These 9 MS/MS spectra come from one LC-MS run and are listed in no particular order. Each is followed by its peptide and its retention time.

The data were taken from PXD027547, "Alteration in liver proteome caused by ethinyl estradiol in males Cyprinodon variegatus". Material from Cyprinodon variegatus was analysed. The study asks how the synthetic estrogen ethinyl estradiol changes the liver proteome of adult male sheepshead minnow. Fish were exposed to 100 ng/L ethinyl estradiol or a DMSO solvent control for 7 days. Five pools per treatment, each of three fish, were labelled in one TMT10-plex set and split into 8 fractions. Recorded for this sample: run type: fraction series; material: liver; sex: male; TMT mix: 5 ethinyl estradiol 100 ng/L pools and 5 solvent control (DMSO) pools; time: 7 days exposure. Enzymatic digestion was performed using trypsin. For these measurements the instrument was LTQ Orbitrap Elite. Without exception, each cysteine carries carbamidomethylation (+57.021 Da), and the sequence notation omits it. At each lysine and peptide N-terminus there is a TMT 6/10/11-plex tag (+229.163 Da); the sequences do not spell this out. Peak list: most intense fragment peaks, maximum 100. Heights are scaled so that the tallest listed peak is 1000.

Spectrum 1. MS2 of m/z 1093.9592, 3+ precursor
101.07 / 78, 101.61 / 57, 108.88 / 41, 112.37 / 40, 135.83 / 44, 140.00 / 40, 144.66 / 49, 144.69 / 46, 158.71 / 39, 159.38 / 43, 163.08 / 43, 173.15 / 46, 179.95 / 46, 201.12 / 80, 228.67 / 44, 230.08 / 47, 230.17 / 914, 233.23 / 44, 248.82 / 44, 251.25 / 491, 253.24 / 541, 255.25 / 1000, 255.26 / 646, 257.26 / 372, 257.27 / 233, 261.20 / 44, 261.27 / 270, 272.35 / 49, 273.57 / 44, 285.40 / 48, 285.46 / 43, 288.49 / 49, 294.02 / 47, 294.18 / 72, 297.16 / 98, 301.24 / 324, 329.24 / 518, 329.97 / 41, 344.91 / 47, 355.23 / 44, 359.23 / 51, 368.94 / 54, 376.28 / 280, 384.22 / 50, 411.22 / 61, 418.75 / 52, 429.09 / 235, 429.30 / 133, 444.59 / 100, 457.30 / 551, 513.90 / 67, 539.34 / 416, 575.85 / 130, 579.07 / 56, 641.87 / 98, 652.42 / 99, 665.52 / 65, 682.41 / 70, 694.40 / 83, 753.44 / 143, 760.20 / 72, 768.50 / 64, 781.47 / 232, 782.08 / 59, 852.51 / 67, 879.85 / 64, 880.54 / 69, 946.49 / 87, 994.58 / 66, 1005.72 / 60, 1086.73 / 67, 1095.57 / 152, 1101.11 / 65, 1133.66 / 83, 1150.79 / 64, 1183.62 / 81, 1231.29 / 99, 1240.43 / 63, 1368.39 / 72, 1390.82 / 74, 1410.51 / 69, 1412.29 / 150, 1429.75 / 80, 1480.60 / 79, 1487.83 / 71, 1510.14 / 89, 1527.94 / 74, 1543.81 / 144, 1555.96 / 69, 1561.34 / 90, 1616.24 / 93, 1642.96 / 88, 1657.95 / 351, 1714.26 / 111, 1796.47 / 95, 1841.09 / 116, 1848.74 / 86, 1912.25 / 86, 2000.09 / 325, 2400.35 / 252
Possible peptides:
- VQPQAVAARPPVVDINDLSSLVEIYK | 99%
Peaks accounted for:
y(1) +K: 376.28
y(2) +Y: 539.34
y(3) +I: 652.42
y(4) +E: 781.47
y(5) +V: 880.54
y(24)++: 1412.29
b(1) +V: 329.24
b(2) +Q: 457.30
b(4) +PQ: 682.41
b(5) +A: 753.44
b(6) +V: 852.51
b(8) +AA: 994.58
b(9)++ +R: 575.85
b(14): 1657.95
b(17) +IND: 2000.09
b(21): 2400.35
b(9)-NH3: 1133.66
a(1): 301.24
a(2): 429.30
internal-PPV: 294.18
internal-PQA: 297.16
internal-PVVD: 411.22
Q immonium: 101.07
tag ion: 230.17
RT (min): 178.0

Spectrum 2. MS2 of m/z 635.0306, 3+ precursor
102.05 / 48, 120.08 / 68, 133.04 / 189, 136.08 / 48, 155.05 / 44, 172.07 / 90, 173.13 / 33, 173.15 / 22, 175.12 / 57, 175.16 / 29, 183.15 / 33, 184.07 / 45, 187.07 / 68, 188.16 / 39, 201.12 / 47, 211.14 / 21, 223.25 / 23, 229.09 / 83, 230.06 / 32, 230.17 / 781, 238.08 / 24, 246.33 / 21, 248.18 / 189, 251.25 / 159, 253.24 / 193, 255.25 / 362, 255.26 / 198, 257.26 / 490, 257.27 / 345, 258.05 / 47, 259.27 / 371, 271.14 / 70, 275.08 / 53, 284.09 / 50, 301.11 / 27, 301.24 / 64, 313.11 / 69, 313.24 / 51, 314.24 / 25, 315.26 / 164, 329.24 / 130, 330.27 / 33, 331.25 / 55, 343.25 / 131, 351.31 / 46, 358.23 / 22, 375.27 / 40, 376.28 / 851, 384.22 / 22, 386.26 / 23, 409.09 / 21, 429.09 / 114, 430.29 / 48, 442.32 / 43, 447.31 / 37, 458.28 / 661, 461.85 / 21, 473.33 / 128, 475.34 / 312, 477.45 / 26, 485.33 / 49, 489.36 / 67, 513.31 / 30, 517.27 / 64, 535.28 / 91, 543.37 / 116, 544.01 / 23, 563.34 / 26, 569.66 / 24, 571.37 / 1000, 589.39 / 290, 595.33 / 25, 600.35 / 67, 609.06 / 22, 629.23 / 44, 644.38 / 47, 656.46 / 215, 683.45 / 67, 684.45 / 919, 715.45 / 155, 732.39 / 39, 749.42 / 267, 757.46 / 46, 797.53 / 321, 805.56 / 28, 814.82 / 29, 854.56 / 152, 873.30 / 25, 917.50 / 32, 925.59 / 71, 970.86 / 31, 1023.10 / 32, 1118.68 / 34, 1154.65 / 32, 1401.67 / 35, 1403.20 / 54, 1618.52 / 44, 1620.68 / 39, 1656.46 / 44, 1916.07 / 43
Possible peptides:
- VELLLGNGECNVK | 99%
Peaks accounted for:
y(1) +K: 376.28
y(2) +V: 475.34
y(3) +N: 589.39
y(4) +C: 749.42
b(1) +V: 329.24
b(2) +E: 458.28
b(3) +L: 571.37
b(4) +L: 684.45
b(5) +L: 797.53
b(6) +G: 854.56
b(9) +NGE: 1154.65
y(4)-NH3: 732.39
a(1): 301.24
a(2): 430.29
a(3): 543.37
a(4): 656.46
internal-GN: 172.07
internal-GE: 187.07
internal-GNG: 229.09
internal-CN: 275.08
internal-NGE: 301.11
E immonium: 102.05
C(cam) immonium: 133.04
tag ion: 230.17
RT (min): 133.4

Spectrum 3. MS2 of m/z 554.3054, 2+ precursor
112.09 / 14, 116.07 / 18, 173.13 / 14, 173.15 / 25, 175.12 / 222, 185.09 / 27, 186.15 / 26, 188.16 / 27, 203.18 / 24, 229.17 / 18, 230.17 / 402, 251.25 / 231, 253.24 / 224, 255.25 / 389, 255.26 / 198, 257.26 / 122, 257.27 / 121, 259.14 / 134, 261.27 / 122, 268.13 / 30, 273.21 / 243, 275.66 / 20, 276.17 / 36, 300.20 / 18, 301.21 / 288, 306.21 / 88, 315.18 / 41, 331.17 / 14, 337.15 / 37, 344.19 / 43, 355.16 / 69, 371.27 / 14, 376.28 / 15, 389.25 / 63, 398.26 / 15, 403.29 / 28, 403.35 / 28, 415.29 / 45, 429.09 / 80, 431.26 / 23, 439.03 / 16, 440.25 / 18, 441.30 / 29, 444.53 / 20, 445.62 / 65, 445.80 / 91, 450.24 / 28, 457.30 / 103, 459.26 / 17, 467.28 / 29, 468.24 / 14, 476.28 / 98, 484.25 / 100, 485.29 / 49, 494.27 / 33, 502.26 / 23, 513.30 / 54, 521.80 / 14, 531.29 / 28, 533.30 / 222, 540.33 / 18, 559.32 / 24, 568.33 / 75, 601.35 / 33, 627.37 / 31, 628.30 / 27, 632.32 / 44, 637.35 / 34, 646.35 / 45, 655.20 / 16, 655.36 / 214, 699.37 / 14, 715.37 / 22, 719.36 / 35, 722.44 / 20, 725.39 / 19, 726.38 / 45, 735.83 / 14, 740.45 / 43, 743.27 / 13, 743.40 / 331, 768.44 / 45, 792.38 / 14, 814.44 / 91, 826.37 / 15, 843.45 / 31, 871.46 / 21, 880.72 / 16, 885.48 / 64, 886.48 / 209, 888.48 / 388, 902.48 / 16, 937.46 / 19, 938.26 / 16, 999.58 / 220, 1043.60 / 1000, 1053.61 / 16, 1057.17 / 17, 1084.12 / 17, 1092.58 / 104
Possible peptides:
- APSM(ox)SITR | 99%
Peaks accounted for:
y(1) +R: 175.12
y(2) +T: 276.17
y(3) +I: 389.25
y(4) +S: 476.28
b(1) +A: 301.21
b(2) +P: 398.26
b(3) +S: 485.29
b(4) +M(ox): 632.32
b(5) +S: 719.36
y(2)-NH3: 259.14
y(4)-NH3: 459.26
y(5)-CH4SO: 559.32
y(6)-CH4SO: 646.35
y(7)-CH4SO: 743.40
b(3)-H2O: 467.28
b(4)-CH4SO: 568.33
b(5)-CH4SO: 655.36
b(6)-CH4SO: 768.44
a(1): 273.21
a(3): 457.30
R-NH3 immonium: 112.09
tag ion: 230.17
RT (min): 47.8

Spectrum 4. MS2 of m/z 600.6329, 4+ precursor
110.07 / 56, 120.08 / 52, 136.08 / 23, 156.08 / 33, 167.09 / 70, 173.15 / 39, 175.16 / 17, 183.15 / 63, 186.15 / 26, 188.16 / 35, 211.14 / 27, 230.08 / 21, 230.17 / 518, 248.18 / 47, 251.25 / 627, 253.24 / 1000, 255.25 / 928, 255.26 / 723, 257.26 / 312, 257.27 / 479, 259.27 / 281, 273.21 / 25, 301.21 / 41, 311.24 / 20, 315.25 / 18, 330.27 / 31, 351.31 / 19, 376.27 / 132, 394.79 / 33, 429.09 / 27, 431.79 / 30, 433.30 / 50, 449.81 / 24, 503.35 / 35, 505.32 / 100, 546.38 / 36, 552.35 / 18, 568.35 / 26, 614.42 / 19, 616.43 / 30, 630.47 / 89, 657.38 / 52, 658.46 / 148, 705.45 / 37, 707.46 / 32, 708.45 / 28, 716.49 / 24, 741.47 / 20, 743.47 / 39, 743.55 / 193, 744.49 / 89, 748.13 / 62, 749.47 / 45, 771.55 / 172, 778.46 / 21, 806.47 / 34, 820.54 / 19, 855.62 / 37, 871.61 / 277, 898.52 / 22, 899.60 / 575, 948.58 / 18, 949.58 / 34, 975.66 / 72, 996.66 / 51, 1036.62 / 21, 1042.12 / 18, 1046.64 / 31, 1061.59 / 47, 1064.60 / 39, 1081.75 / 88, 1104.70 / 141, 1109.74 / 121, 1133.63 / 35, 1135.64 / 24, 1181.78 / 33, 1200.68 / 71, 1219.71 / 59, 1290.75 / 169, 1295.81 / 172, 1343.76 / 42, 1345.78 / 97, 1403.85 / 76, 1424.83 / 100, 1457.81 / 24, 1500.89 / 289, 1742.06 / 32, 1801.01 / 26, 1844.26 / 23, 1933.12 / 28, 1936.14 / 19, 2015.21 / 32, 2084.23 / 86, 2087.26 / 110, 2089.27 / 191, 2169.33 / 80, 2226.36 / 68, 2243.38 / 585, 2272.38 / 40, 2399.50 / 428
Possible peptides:
- AKLQPLADEIKEK | 99%
Peaks accounted for:
y(1) +K: 376.27
y(2) +E: 505.32
y(3)++ +K: 431.79
y(4) +I: 975.66
y(5) +E: 1104.70
y(6) +D: 1219.71
y(7) +A: 1290.75
y(8) +L: 1403.85
y(9) +P: 1500.89
y(11) +LQ: 1742.06
b(1) +A: 301.21
b(2) +K: 658.46
b(3) +L: 771.55
b(4) +Q: 899.60
b(5) +P: 996.66
b(6) +L: 1109.74
b(8) +AD: 1295.81
b(9) +E: 1424.83
y(10)-NH3++: 806.47
b(6)-H2O++: 546.38
a(1): 273.21
a(2): 630.47
a(3): 743.55
a(4): 871.61
a(6): 1081.75
p: 2399.50
tag ion: 230.17
RT (min): 104.0

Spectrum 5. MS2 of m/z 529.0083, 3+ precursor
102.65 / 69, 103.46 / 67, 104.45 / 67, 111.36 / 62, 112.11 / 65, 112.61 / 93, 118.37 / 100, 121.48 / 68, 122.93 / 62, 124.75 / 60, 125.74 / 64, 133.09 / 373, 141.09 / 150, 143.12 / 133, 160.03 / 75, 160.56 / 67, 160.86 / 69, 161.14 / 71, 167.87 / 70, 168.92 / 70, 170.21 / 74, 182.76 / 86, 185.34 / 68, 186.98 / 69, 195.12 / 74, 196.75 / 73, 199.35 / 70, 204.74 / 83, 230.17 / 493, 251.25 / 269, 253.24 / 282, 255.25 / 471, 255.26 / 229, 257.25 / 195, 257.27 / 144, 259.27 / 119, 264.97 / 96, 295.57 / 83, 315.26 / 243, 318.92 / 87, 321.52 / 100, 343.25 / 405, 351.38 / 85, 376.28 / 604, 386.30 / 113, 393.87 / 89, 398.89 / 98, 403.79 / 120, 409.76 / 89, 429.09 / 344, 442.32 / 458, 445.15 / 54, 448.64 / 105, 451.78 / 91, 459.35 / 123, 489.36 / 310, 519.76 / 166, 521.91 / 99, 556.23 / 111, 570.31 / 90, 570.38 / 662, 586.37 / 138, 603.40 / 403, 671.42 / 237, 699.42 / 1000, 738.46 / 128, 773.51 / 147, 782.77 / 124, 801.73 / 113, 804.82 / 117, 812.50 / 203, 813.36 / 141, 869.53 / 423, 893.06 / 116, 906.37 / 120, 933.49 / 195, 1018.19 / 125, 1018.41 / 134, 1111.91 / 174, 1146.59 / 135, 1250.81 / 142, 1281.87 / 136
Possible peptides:
- LVQELGLNLK | 99%
Peaks accounted for:
y(1) +K: 376.28
y(2) +L: 489.36
y(3) +N: 603.40
y(5) +GL: 773.51
b(1) +L: 343.25
b(2) +V: 442.32
b(3) +Q: 570.38
b(4) +E: 699.42
b(5) +L: 812.50
b(6) +G: 869.53
y(3)-NH3: 586.37
a(1): 315.26
a(4): 671.42
tag ion: 230.17
RT (min): 146.2

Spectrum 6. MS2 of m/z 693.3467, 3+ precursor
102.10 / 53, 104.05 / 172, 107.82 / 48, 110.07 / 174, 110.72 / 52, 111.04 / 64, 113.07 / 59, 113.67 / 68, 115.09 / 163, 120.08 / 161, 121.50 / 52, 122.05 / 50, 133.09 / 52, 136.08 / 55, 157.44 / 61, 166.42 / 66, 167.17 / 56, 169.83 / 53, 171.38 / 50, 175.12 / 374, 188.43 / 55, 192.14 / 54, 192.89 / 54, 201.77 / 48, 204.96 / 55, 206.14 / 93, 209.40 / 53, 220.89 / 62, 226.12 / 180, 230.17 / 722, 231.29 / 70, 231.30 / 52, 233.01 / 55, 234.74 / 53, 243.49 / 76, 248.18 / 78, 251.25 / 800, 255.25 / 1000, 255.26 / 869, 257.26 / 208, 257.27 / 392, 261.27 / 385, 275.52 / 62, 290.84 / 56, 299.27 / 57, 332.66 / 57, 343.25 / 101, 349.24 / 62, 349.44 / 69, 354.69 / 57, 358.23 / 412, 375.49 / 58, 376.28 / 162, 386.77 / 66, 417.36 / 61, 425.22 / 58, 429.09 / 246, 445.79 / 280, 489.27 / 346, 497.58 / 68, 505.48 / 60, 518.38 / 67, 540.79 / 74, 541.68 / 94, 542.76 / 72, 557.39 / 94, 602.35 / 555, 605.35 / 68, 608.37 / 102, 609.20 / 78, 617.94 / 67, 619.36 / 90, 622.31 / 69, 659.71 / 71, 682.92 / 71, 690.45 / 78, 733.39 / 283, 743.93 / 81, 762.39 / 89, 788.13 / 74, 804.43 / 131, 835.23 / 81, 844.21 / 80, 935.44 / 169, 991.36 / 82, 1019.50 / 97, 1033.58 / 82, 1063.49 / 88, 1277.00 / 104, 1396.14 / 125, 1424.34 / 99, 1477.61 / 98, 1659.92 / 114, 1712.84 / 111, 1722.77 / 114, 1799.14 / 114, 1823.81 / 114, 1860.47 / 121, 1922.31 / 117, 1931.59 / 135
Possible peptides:
- QMIMANPQMQQLMER | 99%
Peaks accounted for:
y(1) +R: 175.12
y(7): 935.44
y(8) +Q: 1063.49
b(1) +Q: 358.23
b(2) +M: 489.27
b(3) +I: 602.35
b(4) +M: 733.39
b(5) +A: 804.43
M immonium: 104.05
tag ion: 230.17
RT (min): 131.5

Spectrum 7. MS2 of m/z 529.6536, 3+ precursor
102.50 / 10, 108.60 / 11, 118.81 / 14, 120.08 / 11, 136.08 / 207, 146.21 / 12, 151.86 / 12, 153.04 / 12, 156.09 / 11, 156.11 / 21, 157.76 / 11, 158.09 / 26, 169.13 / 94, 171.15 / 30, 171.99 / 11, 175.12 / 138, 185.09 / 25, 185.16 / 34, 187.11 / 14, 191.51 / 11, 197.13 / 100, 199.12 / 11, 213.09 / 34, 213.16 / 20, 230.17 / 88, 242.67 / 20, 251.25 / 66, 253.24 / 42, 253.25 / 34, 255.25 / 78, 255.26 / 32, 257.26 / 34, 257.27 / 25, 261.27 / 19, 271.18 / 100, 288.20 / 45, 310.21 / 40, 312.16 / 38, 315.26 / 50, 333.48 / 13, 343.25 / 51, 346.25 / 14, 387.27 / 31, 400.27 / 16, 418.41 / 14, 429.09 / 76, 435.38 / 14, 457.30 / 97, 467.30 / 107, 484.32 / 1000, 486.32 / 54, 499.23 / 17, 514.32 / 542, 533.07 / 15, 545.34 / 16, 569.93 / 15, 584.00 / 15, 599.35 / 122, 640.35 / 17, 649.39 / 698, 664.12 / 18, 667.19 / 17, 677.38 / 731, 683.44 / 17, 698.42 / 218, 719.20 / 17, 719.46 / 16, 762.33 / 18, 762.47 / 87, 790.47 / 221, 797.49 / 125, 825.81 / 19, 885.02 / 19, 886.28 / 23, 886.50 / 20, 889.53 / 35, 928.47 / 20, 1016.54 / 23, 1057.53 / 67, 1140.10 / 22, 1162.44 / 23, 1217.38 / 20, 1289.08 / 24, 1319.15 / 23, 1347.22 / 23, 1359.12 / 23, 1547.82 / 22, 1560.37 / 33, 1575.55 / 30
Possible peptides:
- LGGGYIVVDPVLR | 99%
Peaks accounted for:
y(1) +R: 175.12
y(2) +L: 288.20
y(3) +V: 387.27
y(4) +P: 484.32
y(4)++: 242.67
y(5) +D: 599.35
y(6) +V: 698.42
y(7) +V: 797.49
b(1) +L: 343.25
b(2) +G: 400.27
b(3) +G: 457.30
b(4) +G: 514.32
b(5) +Y: 677.38
b(6) +I: 790.47
b(7) +V: 889.53
y(1)-NH3: 158.09
y(2)-NH3: 271.18
y(4)-NH3: 467.30
a(1): 315.26
a(4): 486.32
a(5): 649.39
a(6): 762.47
internal-PV-CO: 169.13
internal-DP-CO: 185.09
internal-IV-CO: 185.16
internal-PV: 197.13
internal-DP: 213.09
internal-IV: 213.16
internal-PVL: 310.21
internal-VDP: 312.16
Y immonium: 136.08
tag ion: 230.17
RT (min): 143.6

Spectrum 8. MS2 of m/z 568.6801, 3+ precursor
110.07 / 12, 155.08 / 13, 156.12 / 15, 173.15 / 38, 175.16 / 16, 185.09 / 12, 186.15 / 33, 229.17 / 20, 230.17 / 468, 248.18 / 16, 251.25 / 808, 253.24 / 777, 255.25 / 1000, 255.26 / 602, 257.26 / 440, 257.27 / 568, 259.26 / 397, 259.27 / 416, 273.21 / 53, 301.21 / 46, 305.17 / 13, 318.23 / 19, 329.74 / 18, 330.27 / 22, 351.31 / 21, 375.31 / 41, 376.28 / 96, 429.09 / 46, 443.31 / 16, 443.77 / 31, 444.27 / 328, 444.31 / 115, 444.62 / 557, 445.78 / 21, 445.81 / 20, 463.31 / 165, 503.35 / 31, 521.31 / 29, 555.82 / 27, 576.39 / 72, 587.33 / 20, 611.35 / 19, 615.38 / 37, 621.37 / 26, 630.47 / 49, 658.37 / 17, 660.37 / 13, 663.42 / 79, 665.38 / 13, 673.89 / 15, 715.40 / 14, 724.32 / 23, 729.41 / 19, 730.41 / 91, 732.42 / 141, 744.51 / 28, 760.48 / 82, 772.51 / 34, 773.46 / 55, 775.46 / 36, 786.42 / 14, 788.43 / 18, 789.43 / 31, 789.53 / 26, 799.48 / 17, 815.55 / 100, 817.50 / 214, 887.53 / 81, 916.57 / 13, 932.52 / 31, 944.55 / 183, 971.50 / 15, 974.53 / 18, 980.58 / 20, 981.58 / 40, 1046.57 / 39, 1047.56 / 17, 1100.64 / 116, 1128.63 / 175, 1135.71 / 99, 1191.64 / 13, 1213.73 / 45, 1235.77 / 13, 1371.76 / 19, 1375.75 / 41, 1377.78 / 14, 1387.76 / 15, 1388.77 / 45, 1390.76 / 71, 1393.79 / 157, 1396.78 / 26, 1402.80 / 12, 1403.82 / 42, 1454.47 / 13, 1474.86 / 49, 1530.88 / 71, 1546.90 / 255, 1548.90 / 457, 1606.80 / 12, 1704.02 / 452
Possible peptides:
- AKNDGPSLSK | 99%
Peaks accounted for:
y(1) +K: 376.28
y(2) +S: 463.31
y(3) +L: 576.39
y(4) +S: 663.42
y(5) +P: 760.48
y(6) +G: 817.50
y(7) +D: 932.52
y(8) +N: 1046.57
y(9) +K: 1403.82
b(1) +A: 301.21
b(2)++ +K: 329.74
b(3) +N: 772.51
b(4) +D: 887.53
b(4)++: 444.27
b(5) +G: 944.55
b(6)++ +P: 521.31
b(7) +S: 1128.63
b(8)++ +L: 621.37
y(6)-H2O: 799.48
b(7)-H2O++: 555.82
a(1): 273.21
a(2): 630.47
a(3): 744.51
a(7): 1100.64
p: 1704.02
tag ion: 230.17
RT (min): 63.7

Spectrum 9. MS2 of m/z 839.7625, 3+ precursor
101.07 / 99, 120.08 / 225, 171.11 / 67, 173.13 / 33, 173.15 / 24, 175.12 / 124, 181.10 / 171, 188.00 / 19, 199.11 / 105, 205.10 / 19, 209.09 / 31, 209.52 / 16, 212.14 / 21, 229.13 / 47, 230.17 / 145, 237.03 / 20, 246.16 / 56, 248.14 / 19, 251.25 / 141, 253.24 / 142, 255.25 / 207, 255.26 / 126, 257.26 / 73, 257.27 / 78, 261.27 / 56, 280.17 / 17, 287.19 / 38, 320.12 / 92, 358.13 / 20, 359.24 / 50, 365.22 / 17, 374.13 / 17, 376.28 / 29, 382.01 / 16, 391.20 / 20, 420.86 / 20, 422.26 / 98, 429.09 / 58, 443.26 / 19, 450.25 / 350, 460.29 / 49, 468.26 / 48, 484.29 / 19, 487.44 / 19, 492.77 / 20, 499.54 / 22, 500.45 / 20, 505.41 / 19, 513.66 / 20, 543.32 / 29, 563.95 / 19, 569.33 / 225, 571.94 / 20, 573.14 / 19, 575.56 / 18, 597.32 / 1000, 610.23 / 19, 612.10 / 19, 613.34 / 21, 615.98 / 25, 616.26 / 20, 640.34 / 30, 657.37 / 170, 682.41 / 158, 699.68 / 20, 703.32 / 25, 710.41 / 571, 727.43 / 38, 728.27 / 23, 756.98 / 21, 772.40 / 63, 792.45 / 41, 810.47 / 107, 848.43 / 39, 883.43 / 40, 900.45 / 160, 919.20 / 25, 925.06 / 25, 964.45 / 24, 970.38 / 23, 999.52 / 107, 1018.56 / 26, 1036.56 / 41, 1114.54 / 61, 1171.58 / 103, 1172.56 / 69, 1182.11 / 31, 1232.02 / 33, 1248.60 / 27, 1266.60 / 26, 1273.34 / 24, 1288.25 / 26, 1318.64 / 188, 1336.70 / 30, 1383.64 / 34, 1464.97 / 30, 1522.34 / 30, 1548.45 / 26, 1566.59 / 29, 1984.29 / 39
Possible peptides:
- GYFIQPTVFGDVQDNM(ox)TIAR | 99%
Peaks accounted for:
y(1) +R: 175.12
y(2) +A: 246.16
y(3) +I: 359.24
y(4) +T: 460.29
y(8): 964.45
b(1) +G: 287.19
b(2) +Y: 450.25
b(3) +F: 597.32
b(4) +I: 710.41
b(7) +QPT: 1036.56
y(2)-NH3: 229.13
y(4)-NH3: 443.26
y(5)-CH4SO: 543.32
y(6)-CH4SO: 657.37
y(7)-CH4SO: 772.40
y(8)-CH4SO: 900.45
y(9)-CH4SO: 999.52
y(10)-CH4SO: 1114.54
y(11)-CH4SO: 1171.58
y(12)-CH4SO: 1318.64
b(7)-H2O: 1018.56
a(2): 422.26
a(3): 569.33
a(4): 682.41
internal-PT-CO: 171.11
internal-PT-H2O: 181.10
internal-PT: 199.11
internal-FG: 205.10
internal-FGD: 320.12
internal-QDN: 358.13
Q immonium: 101.07
F immonium: 120.08
tag ion: 230.17
RT (min): 152.0